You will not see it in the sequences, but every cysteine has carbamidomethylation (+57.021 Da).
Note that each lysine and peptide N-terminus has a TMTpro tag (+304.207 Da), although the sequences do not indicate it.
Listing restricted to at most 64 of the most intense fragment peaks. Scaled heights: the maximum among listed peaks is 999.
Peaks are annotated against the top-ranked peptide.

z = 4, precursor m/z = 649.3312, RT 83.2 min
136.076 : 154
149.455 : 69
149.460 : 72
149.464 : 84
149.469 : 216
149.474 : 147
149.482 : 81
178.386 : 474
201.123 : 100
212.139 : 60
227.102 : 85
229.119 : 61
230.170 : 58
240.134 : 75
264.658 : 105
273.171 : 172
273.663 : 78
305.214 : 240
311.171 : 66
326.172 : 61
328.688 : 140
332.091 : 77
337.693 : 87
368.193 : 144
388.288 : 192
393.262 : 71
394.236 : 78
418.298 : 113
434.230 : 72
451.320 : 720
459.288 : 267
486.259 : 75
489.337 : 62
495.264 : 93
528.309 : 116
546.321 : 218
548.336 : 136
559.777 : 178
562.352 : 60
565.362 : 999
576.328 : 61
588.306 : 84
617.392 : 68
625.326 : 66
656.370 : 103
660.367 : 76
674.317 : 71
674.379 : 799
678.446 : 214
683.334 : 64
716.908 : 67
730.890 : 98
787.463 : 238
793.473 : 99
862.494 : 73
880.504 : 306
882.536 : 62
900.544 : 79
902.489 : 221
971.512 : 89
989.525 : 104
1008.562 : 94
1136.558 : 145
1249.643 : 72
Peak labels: 451.320 [y1], 565.362 [y2], 678.446 [y3], 793.473 [y4], 880.504 [y5], 1008.562 [y6], 459.288 [b2], 546.321 [b3], 674.379 [b4], 787.463 [b5], 902.489 [b6], 989.525 [b7], 1136.558 [b8], 1249.643 [b9], 548.336 [y2-NH3], 862.494 [y5-H2O], 528.309 [b3-H2O], 656.370 [b4-H2O], 971.512 [b7-H2O], 201.123 [int LD-CO], 229.119 [int LD], 305.214 [whole tag]
Peptide candidates:
- PGSQLDSM[Oxidation]LGS[Phospho]LQSDLNK (prob. 0.95)
Formula: C94[13C]14H183N24[15N]4O40PS
Intensity explained: 56%
Bond coverage: 14 of 17
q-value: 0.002
Observed mass: 2593.296 Da
Stretches of unproven order: P1-G2, G10-L12

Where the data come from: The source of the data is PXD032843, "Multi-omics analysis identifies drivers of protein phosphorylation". The sample derives from Mus musculus. Experimental condition: strain: Collaborative Cross strains (mixed in multiplex); material: kidney; treatment: fasted 6 hours; extract: Fe-NTA phosphopeptide enrichment; multiplexed samples: male and female mice of 58 Collaborative Cross strains plus pooled reference. Proteins were proteolysed with trypsin. These are HCD spectra.